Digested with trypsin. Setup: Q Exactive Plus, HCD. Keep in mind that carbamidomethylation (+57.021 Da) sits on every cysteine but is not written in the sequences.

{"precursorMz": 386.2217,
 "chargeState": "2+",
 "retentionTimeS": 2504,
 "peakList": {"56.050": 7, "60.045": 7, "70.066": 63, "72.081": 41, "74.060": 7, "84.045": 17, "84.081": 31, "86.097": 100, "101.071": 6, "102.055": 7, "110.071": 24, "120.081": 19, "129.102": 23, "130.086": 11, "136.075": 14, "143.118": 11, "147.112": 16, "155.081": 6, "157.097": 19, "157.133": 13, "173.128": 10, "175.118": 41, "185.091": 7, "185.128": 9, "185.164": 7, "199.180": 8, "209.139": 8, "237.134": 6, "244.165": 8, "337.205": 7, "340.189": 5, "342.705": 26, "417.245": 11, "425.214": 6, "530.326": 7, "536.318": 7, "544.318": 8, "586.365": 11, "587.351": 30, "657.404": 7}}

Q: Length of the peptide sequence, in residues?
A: Residue count: 7.

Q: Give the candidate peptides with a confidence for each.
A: SPGLLER (99%)

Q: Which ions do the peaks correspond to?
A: 86.097 immonium L/I, 70.066 immonium P, 175.118 y1, 587.351 y5, 342.705 y6(2+), 157.097 a2, 84.045 immonium E-18, 417.245 y3, 102.055 immonium E, 60.045 a1, 185.091 b2, 530.326 y4, 155.081 int PG

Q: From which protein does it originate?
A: Ankyrin repeat domain 34A (Ankrd34a, B2RW11), residues 399 to 405.

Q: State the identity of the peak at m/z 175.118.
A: The ion y1 accounts for m/z 175.118: the last residue (R), charge 1+.